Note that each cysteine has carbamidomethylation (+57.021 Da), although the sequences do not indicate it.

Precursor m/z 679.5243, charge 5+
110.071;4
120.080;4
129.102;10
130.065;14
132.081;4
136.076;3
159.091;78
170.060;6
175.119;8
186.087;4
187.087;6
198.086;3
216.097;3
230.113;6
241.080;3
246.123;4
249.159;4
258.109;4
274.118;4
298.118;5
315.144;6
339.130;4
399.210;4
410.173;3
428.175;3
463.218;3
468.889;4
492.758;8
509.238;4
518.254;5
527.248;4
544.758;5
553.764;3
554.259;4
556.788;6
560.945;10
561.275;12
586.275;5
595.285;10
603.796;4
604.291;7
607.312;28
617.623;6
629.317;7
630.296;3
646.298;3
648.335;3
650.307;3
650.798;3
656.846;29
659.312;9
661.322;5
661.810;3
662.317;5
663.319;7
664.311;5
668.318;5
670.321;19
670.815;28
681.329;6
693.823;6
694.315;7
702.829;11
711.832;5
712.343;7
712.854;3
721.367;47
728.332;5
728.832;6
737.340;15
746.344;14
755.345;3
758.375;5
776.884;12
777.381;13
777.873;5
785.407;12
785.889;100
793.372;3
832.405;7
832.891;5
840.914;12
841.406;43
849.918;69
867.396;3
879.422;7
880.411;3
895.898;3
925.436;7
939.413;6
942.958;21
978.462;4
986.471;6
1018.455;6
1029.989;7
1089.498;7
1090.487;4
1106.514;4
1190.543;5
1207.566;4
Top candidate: QGSTAVHPQEATQSSWQEEVTQGPHSFQRR
Certainty: very high
Mods: none; Monoisotopic mass: 3392.5882 Da; Error: -0.9 ppm; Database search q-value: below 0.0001; Source protein: Ankyrin-1 (Ank1, Q02357); Protein positions: 1695-1724; Organism: Mus musculus; Measured neutral mass: 3392.585 Da
Peak assignments: {"785.889": "y13²⁺", "159.091": "Imm-W", "849.918": "y14²⁺", "721.367": "y12²⁺", "841.406": "y14-NH3²⁺", "656.846": "y11²⁺", "607.312": "y10²⁺", "942.958": "y15²⁺", "746.344": "b15-H2O²⁺", "777.381": "y13-NH3²⁺", "840.914": "y14-H2O²⁺", "776.884": "y13-H2O²⁺", "702.829": "b14-H2O²⁺", "595.285": "b12-H2O²⁺", "659.312": "b13-H2O²⁺", "492.758": "y8²⁺", "175.119": "y1", "1089.498": "b11-NH3", "604.291": "b12²⁺", "1029.989": "y17²⁺", "663.319": "b7-H2O", "556.788": "y9²⁺", "315.144": "internal WQ", "1018.455": "b10-NH3", "681.329": "b7", "230.113": "internal TQ", "986.471": "y16²⁺", "664.311": "b7-NH3", "544.758": "b11-H2O²⁺", "668.318": "b13²⁺", "711.832": "b14²⁺", "1190.543": "b12-NH3", "186.087": "b2", "258.109": "internal QE", "274.118": "internal SW", "110.071": "Imm-H", "1207.566": "b12", "246.123": "internal SW-CO", "527.248": "b6-NH3", "1106.514": "b11", "509.238": "b10-H2O²⁺", "120.080": "Imm-F", "712.854": "y12-NH3²⁺", "553.764": "b11²⁺", "428.175": "b5-NH3", "216.097": "internal QS", "198.086": "internal QS-H2O", "755.345": "b15²⁺", "648.335": "y11-NH3²⁺"}

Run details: The study covers Homo sapiens and Mus musculus. The proteins underwent trypsin digestion. The method of fragmentation was HCD.